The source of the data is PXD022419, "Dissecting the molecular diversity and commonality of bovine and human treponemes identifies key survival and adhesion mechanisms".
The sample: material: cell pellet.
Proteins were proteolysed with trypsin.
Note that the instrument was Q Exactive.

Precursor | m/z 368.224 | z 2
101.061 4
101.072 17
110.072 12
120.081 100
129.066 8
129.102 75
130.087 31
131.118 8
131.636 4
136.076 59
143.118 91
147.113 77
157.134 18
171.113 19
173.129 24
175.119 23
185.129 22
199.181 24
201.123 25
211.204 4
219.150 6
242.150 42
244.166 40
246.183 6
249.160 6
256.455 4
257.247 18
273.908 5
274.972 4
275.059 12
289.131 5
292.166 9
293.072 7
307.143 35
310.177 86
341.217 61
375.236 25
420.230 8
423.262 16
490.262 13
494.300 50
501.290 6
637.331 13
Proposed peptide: AGIALYK
Confidence: medium, 75%
Alternative assignments: AGLAIYK - very low, 25%
Leucine and isoleucine cannot be told apart here.
Precursor neutral mass: 734.433 Da
Labelled peaks, taking the likeliest candidate:
* 147.11 = y1
* 310.18 = y2
* 423.26 = y3
* 494.30 = y4
* 129.07 = b2
* 242.15 = b3
* 129.10 = y1-18
* 130.09 = y1-17
* 292.17 = y2-18
* 101.07 = a2
* 136.08 = immonium Y